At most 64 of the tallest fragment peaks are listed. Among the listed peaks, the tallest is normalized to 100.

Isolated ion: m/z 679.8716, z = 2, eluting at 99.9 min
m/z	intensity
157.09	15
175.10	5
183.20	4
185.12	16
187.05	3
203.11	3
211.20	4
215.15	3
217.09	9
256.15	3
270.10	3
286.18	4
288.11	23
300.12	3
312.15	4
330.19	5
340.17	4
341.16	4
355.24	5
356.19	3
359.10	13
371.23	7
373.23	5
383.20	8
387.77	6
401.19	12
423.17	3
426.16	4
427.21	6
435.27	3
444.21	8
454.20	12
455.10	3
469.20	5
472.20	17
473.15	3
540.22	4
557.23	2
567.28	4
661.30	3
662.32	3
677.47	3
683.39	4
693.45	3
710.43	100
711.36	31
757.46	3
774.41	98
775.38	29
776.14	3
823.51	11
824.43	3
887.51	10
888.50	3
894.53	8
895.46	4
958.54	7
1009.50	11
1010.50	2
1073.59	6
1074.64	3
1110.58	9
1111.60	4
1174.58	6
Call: ALTDAIPLEM[Oxidation]IR
Reliability: 99%
Chemical formula: C59H103N15O19S | Theoretical neutral mass: 1357.7275 Da | Mass error: +0.8 ppm | Backbone bonds with an ion: 9 of 11 | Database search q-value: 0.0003 | Protein match: Linoleate 9S-lipoxygenase A (LOX1.1, P38415) | Location: 324-335 | Precursor neutral mass: 1357.729 Da | Stretches of unproven order: A1-L2, L8-E9
Matched peaks:
mz,ion
175.10,y(1)
288.11,y(2)
435.27,y(3)
677.47,y(5)
774.41,y(6)
387.77,y(6)²⁺
887.51,y(7)
958.54,y(8)
1073.59,y(9)
1174.58,y(10)
185.12,b(2)
286.18,b(3)
401.19,b(4)
472.20,b(5)
270.10,y(2)-H2O
757.46,y(6)-NH3
383.20,b(4)-H2O
454.20,b(5)-H2O
567.28,b(6)-H2O
373.23,a(4)
157.09,a(2) or y(1)-H2O
444.21,a(5) or y(7)²⁺
455.10,b(5)-H2O isotope
473.15,b(5) isotope
775.38,y(6) isotope
888.50,y(7) isotope
1074.64,y(9) isotope

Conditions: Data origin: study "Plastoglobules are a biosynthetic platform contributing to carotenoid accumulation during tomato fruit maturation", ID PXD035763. Origin (species): Solanum lycopersicum. Sample details: strain: Micro-Tom; material: fruit plastoglobules. The peptides result from digestion with trypsin. Run on Orbitrap Exploris 480. The fragment scans are low resolution (about ±0.5 m/z).